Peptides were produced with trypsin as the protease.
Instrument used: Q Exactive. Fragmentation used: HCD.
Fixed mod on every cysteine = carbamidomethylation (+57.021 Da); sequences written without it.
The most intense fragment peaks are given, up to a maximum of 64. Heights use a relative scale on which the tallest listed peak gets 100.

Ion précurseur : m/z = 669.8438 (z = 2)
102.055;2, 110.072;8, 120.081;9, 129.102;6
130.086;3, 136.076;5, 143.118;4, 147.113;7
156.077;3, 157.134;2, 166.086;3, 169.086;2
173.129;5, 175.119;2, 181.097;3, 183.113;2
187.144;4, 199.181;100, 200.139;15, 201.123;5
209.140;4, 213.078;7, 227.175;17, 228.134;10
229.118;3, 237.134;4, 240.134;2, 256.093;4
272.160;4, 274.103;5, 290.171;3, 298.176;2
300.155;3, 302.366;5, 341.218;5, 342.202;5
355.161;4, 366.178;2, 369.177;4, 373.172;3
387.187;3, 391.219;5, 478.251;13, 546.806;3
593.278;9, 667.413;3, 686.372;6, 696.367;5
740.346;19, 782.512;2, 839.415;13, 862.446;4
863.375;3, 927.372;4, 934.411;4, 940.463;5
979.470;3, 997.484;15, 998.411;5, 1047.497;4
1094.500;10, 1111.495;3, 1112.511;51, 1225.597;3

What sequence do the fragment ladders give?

The 2+ precursor at m/z 669.8438 corresponds to a neutral mass of 1337.673 Da.

From a start of water plus a proton (19.018), the y ions read from the C-terminal end:
y1 147.113: +128.095 = K
y2 290.171: +143.058 = E(+14.02)
y3 391.219: +101.048 = T
y4 478.251: +87.032 = S
y5 593.278: +115.027 = D
y6 740.346: +147.068 = F
y7 839.415: +99.069 = V
y8 940.463: +101.048 = T
y9 997.484: +57.021 = G
y10 1112.511: +115.027 = D
y11 1225.597: +113.086 = L/I
Subtract the last y ion from the whole peptide (MH+): 113.08 = L/I

From a start of one proton (1.007), the b ions read from the N-terminal end:
b2 227.175: +226.168 = perhaps L/I + L/I
b3 342.202: +115.027 = D

The peptide that matches is LIDGTVFDSTE[Methyl]K, with a calculated mass of 1337.671 Da. The mass differences alone cannot distinguish L from I.

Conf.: probable, 90%
Ions assigned:
mz,ion
120.081,immonium F
129.102,y1-18
130.086,y1-17
147.113,y1
173.129,internal-TV-28
183.113,internal-TV-18
199.181,a2
201.123,internal-TV
227.175,b2
229.118,internal-ID
256.093,internal-DGT-18
272.160,y2-18
274.103,internal-DGT
290.171,y2
342.202,b3
373.172,internal-DGTV
387.187,internal-IDGT
391.219,y3
478.251,y4
593.278,y5
740.346,y6
839.415,y7
940.463,y8
979.470,y9-18
997.484,y9
1094.500,y10-18
1112.511,y10
1225.597,y11